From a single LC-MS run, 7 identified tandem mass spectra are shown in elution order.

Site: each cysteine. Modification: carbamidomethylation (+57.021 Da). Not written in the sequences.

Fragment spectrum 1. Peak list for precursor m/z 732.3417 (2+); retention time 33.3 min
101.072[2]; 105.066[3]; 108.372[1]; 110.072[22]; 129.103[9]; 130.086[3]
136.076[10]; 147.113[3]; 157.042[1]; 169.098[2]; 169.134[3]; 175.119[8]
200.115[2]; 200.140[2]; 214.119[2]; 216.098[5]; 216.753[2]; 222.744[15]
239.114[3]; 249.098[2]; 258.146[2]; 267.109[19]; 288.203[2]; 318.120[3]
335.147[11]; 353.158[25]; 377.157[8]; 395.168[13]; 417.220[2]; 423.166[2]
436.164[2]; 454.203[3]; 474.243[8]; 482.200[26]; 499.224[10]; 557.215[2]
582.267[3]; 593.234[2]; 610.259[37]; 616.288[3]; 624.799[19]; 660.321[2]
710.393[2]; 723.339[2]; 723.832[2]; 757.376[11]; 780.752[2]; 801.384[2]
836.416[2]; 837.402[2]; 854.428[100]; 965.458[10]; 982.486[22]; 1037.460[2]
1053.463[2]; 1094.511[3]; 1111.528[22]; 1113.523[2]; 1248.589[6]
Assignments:
175.119,y1
417.220,y4
474.243,y5
660.321,y6
757.376,y7
854.428,y8
982.486,y9
1111.528,y10
1248.589,y11
624.799,y11²⁺
216.098,b2
353.158,b3
482.200,b4
610.259,b5
837.402,y8-NH3
965.458,y9-NH3
1094.511,y10-NH3
616.288,y11-NH3²⁺
335.147,b3-H2O
593.234,b5-NH3
454.203,a4
582.267,a5
723.339,p-H2O²⁺
723.832,p-NH3²⁺
239.114,int. HE-CO
249.098,int. HE-H2O
267.109,int. HE
377.157,int. QHE-H2O
395.168,int. QHE
101.072,imm(Q)
110.072,imm(H)
Putative peptide: SQHEQPPWGGGQR
Probability correct: 0.99

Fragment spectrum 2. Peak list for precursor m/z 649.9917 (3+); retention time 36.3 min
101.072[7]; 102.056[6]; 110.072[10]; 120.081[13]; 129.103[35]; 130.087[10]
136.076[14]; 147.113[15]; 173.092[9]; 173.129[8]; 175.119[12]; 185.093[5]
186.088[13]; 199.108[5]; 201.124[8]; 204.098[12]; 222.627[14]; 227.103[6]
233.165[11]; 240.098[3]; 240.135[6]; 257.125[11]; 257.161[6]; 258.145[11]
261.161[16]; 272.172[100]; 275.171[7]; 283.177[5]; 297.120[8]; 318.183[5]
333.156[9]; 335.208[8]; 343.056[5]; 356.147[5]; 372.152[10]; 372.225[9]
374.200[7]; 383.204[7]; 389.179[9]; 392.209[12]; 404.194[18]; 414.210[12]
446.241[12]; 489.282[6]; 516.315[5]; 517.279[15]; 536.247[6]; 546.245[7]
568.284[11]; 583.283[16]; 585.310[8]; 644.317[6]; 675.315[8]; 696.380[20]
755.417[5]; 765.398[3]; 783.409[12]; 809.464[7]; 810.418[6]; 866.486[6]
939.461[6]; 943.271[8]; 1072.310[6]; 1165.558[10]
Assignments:
147.113,y1
275.171,y2
516.315,y4
810.418,y6
939.461,y7
1165.558,y9
583.283,y9²⁺
414.210,b4
568.284,b6
696.380,b7
783.409,b8
392.209,b8²⁺
129.103,y1-H2O
130.087,y1-NH3
257.161,y2-H2O
258.145,y2-NH3
765.398,b8-H2O
383.204,b8-H2O²⁺
755.417,a8
644.317,p-NH3³⁺
283.177,int. PGK
356.147,int. PEE
101.072,imm(Q)
102.056,imm(E)
136.076,imm(Y)
Putative peptide: REGAPGKSPEEMYIQQK
Probability correct: 0.99

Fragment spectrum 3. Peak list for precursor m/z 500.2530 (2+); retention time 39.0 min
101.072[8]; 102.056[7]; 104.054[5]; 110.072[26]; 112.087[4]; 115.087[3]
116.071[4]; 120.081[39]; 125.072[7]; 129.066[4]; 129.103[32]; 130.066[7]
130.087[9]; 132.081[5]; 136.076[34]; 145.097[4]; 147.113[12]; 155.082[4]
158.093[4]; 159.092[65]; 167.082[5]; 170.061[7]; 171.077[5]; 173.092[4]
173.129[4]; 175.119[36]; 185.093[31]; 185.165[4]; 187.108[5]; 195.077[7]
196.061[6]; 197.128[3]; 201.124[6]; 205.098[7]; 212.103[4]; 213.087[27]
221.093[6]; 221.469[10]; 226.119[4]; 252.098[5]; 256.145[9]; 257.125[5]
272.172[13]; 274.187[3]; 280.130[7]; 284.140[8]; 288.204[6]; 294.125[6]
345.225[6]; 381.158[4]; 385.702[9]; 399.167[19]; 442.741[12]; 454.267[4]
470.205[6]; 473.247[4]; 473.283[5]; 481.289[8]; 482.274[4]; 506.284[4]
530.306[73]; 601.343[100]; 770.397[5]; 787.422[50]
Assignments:
175.119,y1
274.187,y2
345.225,y3
473.283,y4
530.306,y5
601.343,y6
787.422,y7
442.741,y8²⁺
213.087,b2
399.167,b3
470.205,b4
158.093,y1-NH3
770.397,y7-NH3
385.702,y7-NH3²⁺
195.077,b2-H2O
381.158,b3-H2O
185.093,a2
129.066,int. AG
256.145,int. PW-CO
257.125,int. AGQ
284.140,int. PW
101.072,imm(Q)
112.087,imm(R-NH3)
159.092,imm(W)
Putative peptide: DPWAGQAVR
Probability correct: 0.99

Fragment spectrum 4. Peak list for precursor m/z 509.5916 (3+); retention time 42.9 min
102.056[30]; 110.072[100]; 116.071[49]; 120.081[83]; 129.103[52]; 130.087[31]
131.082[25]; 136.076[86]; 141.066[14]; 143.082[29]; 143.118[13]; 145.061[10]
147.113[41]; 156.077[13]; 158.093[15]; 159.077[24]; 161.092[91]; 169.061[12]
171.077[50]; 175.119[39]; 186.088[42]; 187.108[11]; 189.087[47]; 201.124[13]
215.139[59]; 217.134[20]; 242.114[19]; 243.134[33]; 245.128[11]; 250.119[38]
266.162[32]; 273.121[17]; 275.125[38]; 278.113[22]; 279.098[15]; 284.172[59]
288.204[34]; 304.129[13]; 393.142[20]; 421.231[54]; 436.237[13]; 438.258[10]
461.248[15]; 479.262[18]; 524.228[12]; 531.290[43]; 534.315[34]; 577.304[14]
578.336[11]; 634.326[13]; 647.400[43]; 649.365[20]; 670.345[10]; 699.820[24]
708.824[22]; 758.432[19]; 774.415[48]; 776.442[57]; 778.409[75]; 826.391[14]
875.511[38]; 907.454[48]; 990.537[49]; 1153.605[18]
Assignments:
147.113,y1
284.172,y2
421.231,y3
534.315,y4
647.400,y5
776.442,y6
875.511,y7
438.258,y7²⁺
990.537,y8
1153.605,y9
577.304,y9²⁺
634.326,y10²⁺
189.087,b2
129.103,y1-H2O
130.087,y1-NH3
266.162,y2-H2O
758.432,y6-H2O
171.077,b2-H2O
242.114,b3-H2O
161.092,a2
131.082,int. SA-CO
141.066,int. SA-H2O
158.093,int. AN-CO
159.077,int. SA
186.088,int. AN
215.139,int. EL-CO
243.134,int. EL
250.119,int. NY-CO
273.121,int. SAN
275.125,int. HH
278.113,int. NY
279.098,int. YD
393.142,int. NYD
102.056,imm(E)
110.072,imm(H)
136.076,imm(Y)
Putative peptide: TSANYDVELLHHK
Probability correct: 0.99

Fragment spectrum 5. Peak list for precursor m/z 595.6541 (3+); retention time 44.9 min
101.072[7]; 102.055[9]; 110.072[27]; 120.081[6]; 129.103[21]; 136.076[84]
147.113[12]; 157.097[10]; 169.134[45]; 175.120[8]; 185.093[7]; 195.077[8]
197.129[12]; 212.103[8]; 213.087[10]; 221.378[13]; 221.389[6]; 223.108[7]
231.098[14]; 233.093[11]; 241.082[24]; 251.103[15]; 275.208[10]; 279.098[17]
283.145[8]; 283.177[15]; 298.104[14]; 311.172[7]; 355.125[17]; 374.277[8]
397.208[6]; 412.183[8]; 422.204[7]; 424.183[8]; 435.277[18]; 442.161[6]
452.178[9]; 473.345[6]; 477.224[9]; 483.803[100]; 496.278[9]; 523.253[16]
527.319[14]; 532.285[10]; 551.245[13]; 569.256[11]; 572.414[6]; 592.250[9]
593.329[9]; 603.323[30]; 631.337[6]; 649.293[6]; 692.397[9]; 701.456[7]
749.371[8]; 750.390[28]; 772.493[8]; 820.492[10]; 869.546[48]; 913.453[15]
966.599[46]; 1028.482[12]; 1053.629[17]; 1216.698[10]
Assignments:
147.113,y1
275.208,y2
374.277,y3
473.345,y4
572.414,y5
701.456,y6
772.493,y7
869.546,y8
435.277,y8²⁺
966.599,y9
483.803,y9²⁺
1053.629,y10
527.319,y10²⁺
1216.698,y11
569.256,b6
129.103,y1-H2O
241.082,b2-H2O
298.104,b3-H2O
355.125,b4-H2O
452.178,b5-H2O
551.245,b6-H2O
102.055,a1
231.098,a2
157.097,int. SP-CO
169.134,int. PV-CO
185.093,int. SP
197.129,int. PV
212.103,int. GGP
223.108,int. YS-CO
233.093,int. YS-H2O
251.103,int. YS
311.172,int. GGPV
397.208,int. PAEV
496.278,int. PAEVV
593.329,int. PPAEVV
136.076,imm(Y)
Putative peptide: EEGGPVYSPPAEVVVKK
Probability correct: 0.99

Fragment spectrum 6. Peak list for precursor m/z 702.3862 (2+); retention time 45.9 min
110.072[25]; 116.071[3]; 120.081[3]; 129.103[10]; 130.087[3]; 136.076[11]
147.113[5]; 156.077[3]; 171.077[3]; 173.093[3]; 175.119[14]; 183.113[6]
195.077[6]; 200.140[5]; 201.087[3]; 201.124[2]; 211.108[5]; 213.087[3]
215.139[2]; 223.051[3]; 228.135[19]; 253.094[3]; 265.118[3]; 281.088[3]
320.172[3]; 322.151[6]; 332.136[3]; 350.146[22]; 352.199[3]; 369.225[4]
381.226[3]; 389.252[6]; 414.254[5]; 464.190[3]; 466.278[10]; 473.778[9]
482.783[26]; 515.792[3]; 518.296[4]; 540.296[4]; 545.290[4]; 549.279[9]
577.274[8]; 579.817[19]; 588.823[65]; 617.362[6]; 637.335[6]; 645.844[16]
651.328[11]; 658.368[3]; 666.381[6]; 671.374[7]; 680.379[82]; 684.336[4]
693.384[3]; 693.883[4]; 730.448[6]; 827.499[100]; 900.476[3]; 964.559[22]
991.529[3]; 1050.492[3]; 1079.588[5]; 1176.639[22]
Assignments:
175.119,y1
389.252,y3
518.296,y4
617.362,y5
730.448,y6
827.499,y7
414.254,y7²⁺
964.559,y8
482.783,y8²⁺
1079.588,y9
540.296,y9²⁺
1176.639,y10
588.823,y10²⁺
645.844,y11²⁺
228.135,b2
577.274,b5
473.778,y8-H2O²⁺
579.817,y10-H2O²⁺
637.335,y11-NH3²⁺
211.108,b2-NH3
200.140,a2
549.279,a5
693.384,p-H2O²⁺
213.087,int. PD
215.139,int. TL
253.094,int. DH
350.146,int. PDH
464.190,int. NPDH
110.072,imm(H)
693.883,p-H2O²⁺ M+1
Putative peptide: INPDHPIVETLR
Probability correct: 0.99

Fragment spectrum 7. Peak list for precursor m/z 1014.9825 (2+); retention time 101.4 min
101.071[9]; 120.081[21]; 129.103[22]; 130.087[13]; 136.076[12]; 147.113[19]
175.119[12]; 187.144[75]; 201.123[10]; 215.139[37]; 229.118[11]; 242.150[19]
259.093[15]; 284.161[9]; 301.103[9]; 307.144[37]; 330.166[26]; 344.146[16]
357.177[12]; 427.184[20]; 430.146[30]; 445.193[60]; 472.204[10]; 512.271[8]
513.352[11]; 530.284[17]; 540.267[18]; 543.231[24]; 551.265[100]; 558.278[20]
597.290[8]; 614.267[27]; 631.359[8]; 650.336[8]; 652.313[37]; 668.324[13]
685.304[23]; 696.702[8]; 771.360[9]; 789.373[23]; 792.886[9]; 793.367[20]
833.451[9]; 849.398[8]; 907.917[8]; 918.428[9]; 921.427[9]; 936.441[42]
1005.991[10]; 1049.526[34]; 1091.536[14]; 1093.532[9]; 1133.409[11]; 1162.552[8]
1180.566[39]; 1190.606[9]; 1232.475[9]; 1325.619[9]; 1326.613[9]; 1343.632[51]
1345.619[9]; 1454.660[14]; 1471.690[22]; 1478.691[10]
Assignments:
147.113,y1
307.144,y2
551.265,y4
652.313,y5
789.373,y6
936.441,y7
1049.526,y8
1180.566,y9
1343.632,y10
1471.690,y11
792.886,y12²⁺
907.917,y14²⁺
215.139,b2
330.166,b3
445.193,b4
558.278,b5
849.398,b7
1093.532,b9
1478.691,b12
129.103,y1-H2O
130.087,y1-NH3
771.360,y6-H2O
918.428,y7-H2O
1162.552,y9-H2O
1325.619,y10-H2O
1326.613,y10-NH3
1454.660,y11-NH3
427.184,b4-H2O
540.267,b5-H2O
668.324,b6-H2O
187.144,a2
530.284,a5
201.123,int. LD-CO
229.118,int. LD
242.150,int. LQ
344.146,int. LDD
357.177,int. DLQ
472.204,int. DDLQ
101.071,imm(Q)
120.081,imm(F)
136.076,imm(Y)
Putative peptide: TLDDLQYMIFHTPFCK
Probability correct: 0.99

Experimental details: The analysed material came from Homo sapiens. Recorded for this sample: material: bladder tissue; method: LC-MS/MS, Q Exactive HF. Tandem mass spectra were obtained by HCD.